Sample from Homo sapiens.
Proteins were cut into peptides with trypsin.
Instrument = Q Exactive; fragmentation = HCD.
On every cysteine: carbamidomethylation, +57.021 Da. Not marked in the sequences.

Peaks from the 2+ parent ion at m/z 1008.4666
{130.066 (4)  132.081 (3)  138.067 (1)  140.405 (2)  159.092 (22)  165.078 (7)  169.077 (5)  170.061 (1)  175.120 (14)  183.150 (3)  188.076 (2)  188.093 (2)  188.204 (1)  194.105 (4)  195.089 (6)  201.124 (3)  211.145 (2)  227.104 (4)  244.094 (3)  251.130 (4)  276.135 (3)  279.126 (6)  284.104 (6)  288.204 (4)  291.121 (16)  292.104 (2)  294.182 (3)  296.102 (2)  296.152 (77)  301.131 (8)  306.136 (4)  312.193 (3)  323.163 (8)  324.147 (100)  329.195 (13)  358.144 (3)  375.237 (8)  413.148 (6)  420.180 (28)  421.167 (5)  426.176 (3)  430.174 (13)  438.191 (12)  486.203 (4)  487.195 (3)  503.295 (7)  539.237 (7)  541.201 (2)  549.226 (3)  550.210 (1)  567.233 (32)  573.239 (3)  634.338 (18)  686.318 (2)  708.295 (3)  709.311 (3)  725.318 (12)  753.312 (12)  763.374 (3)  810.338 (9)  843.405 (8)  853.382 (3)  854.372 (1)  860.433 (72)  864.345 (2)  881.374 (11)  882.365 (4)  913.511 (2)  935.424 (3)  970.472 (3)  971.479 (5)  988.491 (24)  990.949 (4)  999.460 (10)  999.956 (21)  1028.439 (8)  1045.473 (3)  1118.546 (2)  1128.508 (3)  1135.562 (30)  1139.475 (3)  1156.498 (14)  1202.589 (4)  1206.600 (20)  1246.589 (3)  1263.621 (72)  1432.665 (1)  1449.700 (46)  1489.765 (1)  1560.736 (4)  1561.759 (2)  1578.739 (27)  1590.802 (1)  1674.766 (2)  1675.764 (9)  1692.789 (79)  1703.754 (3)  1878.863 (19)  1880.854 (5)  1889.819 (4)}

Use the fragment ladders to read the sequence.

From precursor m/z 1008.4666 and charge 2+, the neutral mass comes to 2014.919 Da.

y ladder from the C-terminus, baseline water + proton = 19.018:
y1 175.120: +156.102 = R
y2 288.204: +113.084 = L/I
y3 375.237: +87.033 = S
y4 503.295: +128.058 = Q
y5 634.338: +131.043 = M
y6 763.374: +129.036 = a gap consistent with E
y7 860.433: +97.059 = P
y8 988.491: +128.058 = Q
y9 1135.562: +147.071 = F
y10 1206.600: +71.038 = A
y11 1263.621: +57.021 = G
y12 1449.700: +186.079 = W
y13 1578.739: +129.039 = E
y14 1692.789: +114.050 = N
y15 1878.863: +186.074 = W
What is left from the last y ion to MH+: 137.06 = H

The b-ion series, read from the N-terminus, with a start of 1.007 (one proton):
b2 324.147: +323.140 = a mass that would fit H + W
b3 438.191: +114.044 = N
b4 567.233: +129.042 = E
b5 753.312: +186.079 = W
b6 810.338: +57.026 = G
b7 881.374: +71.036 = A
b8 1028.439: +147.065 = F
b9 1156.498: +128.059 = Q

Partial sequence: HWNEWGAFQP[129.036]MQSLR. Leu and Ile weigh the same, so both are written L.

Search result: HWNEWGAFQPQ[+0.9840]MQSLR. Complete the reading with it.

Gap 129.036 -> Q[+0.9840] (129.043)
Its calculated mass is 2014.911 Da, and the precursor gives 2014.919.

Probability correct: 98%
Fragment matches:
* 324.147 = b2+
* 1692.789 = y14+
* 296.152 = a2+
* 1263.621 = y11+
* 860.433 = y7+
* 1449.700 = y12+
* 567.233 = b4+
* 1135.562 = y9+
* 420.180 = b3-H2O+
* 1578.739 = y13+
* 988.491 = y8+
* 159.092 = imm(W)
* 999.956 = prec-NH3++
* 1206.600 = y10+
* 1878.863 = y15+
* 634.338 = y5+
* 1156.498 = b9+
* 175.120 = y1+
* 430.174 = internal WNE
* 438.191 = b3+
* 725.318 = a5+
* 753.312 = b5+
* 881.374 = b7+
* 999.460 = prec-H2O++
* 810.338 = b6+
* 1675.764 = y14-NH3+
* 375.237 = y3+
* 843.405 = y7-NH3+
* 1028.439 = b8+
* 301.131 = internal WN
* 539.237 = a4+
* 503.295 = y4+
* 421.167 = b3-NH3+
* 288.204 = y2+
* 227.104 = internal PQ[+0.9840]
* 1560.736 = y13-H2O+
* 306.136 = b2-H2O+
* 486.203 = internal QPQ[+0.9840]M
* 1246.589 = y11-NH3+
* 244.094 = internal NE
* 1128.508 = a9+
* 276.135 = internal FQ
* 487.195 = internal NEWG
* 763.374 = y6+
* 853.382 = a7+
* 201.124 = internal SL
* 970.472 = y8-H2O+
* 573.239 = internal PQ[+0.9840]MQS
* 1139.475 = b9-NH3+
* 358.144 = internal PQ[+0.9840]M
* 549.226 = b4-H2O+
* 686.318 = internal PQ[+0.9840]MQSL
* 1118.546 = y9-NH3+
* 864.345 = b7-NH3+
* 1674.766 = y14-H2O+
* 1432.665 = y12-NH3+
* 550.210 = b4-NH3+